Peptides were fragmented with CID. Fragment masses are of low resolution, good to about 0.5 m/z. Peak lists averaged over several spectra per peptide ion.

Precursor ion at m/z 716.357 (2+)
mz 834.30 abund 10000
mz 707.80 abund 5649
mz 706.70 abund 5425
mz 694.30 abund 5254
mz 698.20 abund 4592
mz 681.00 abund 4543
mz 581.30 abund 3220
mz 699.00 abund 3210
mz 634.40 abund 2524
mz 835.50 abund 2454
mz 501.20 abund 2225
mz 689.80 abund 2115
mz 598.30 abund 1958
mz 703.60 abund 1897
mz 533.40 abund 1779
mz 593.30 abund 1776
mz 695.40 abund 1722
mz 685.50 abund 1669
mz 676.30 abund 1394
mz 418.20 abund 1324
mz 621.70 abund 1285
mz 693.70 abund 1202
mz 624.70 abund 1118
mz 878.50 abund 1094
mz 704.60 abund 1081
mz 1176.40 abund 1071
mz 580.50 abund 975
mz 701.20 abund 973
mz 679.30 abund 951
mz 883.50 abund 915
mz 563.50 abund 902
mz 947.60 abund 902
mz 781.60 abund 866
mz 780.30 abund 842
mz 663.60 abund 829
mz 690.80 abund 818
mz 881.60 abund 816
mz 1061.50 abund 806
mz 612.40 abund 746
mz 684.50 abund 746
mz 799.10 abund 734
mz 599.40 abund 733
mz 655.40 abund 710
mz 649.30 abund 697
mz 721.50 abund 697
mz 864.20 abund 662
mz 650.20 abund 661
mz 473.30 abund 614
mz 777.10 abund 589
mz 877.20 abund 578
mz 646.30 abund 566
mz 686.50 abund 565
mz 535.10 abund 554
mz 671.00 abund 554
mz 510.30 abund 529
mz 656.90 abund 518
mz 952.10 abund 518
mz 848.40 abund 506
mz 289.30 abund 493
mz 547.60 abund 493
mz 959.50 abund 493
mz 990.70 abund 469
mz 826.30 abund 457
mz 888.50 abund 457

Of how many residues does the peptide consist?
Length: 13 residues.

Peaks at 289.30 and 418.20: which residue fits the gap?
Measured gap 128.90 versus residue mass 129.04: a match to glutamate (E).

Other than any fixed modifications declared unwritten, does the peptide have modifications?
None.

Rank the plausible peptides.
1) ALADNILSTDENR (99%)

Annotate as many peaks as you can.
289.30 = y2, 418.20 = y3, 533.40 = y4, 581.30 = b6-NH3, 598.30 = b6, 599.40 = b6 13C, 634.40 = y5, 681.00 = y12++, 694.30 = b7-NH3, 695.40 = b7-NH3 13C, 707.80 = precursor-H2O++, 721.50 = y6, 780.30 = b8-H2O, 834.30 = y7, 881.60 = b9-H2O, 947.60 = y8, 1061.50 = y9, 1176.40 = y10

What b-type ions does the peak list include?
b6.

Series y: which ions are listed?
y2, y3, y4, y5, y6, y7, y8, y9, y10 and y12.

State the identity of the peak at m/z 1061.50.
m/z 1061.50 corresponds to y9, i.e. the last 9 residues (NILSTDENR), charge 1+.

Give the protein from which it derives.
Phosphatidylserine decarboxylase proenzyme 3 (psd3, O14111), residues 64 to 76.